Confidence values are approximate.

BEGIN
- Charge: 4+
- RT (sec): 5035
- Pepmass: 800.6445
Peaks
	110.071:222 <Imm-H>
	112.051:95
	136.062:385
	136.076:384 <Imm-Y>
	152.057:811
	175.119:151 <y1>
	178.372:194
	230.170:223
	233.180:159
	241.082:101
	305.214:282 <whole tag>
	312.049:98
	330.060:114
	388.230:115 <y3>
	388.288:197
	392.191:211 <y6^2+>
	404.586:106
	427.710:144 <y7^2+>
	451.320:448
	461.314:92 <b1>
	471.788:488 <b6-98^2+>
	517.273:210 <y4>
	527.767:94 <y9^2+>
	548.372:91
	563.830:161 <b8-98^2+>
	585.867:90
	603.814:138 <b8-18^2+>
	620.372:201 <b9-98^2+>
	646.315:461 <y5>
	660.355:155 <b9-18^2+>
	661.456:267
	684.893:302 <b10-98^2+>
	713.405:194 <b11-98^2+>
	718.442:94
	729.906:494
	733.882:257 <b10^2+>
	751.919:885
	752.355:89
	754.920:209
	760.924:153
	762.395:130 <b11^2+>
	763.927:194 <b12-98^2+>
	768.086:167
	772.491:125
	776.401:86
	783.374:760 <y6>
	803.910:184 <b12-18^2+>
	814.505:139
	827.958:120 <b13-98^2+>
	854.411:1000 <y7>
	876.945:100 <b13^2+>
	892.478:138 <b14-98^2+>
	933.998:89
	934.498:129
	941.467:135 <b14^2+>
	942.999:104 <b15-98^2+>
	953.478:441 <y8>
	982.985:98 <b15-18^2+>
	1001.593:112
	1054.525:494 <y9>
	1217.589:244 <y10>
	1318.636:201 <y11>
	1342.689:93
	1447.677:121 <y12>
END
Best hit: (+304.21)-RPLTTS(+79.97)PSLEGTQETYTVAHEENVR
Confidence: 85%
Lower-ranked matches: (+304.21)-RPLTT(+79.97)SPSLEGTQETYTVAHEENVR (10%)
Mass error: -0.9 ppm
Explained intensity: 58%
Backbone bonds with an ion: 14 of 24
Protein: MAPK regulated corepressor interacting protein 2 (Mcrip2, Q9CQB2)
Protein's organism: Mus musculus
Observed mass: 3198.549 Da
Stretches of unproven order: P2-E10, T12-Q13, N23-V24

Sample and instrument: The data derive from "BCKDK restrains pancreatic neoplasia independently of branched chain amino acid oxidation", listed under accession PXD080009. Source species: Mus musculus. Digestion enzyme: trypsin. These are HCD spectra acquired on Orbitrap Fusion Lumos.